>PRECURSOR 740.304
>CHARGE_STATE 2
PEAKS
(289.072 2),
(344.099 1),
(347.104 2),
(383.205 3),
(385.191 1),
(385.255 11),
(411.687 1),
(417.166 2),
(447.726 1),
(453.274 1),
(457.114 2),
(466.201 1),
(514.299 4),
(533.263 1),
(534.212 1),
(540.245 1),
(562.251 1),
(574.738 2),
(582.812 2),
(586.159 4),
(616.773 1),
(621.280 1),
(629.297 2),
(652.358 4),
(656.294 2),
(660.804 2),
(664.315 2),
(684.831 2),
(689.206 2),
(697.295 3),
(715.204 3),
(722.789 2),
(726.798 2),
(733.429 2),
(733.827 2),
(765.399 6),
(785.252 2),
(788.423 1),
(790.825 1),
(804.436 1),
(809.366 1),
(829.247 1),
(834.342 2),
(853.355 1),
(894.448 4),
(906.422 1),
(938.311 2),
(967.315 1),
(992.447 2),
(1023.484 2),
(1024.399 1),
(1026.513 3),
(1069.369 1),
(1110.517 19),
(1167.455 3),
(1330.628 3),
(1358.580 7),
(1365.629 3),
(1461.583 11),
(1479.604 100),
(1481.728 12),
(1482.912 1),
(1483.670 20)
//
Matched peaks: 385.255 y3, 514.299 y4, 765.399 y6, 383.205 y6^2+, 894.448 y7, 447.726 y7^2+, 1023.484 y8, 1110.517 y9, 629.297 y10^2+, 457.114 b3, 586.159 b4, 715.204 b5, 829.247 b6, 1479.604 precursor
Interpretation: C[Cysteinyl]FSEENHEPLR [90%]
PTMs: cysteinylation on C1; Chemical formula: C60H90N18O22S2; Calculated mass: 1478.5918 Da; Intensity explained: 56%; Protein match: Vacuolar protein sorting-associated protein 35 (VPS35, Q96QK1); Protein's organism: Homo sapiens; Observed mass: 1478.593 Da

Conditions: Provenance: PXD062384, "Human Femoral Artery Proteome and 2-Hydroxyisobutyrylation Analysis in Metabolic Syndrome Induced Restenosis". The specimen is from Homo sapiens. Enzyme used for proteolysis: trypsin. Acquired on timsTOF Pro. Charge deconvolution was applied to those fragments whose charge was readable.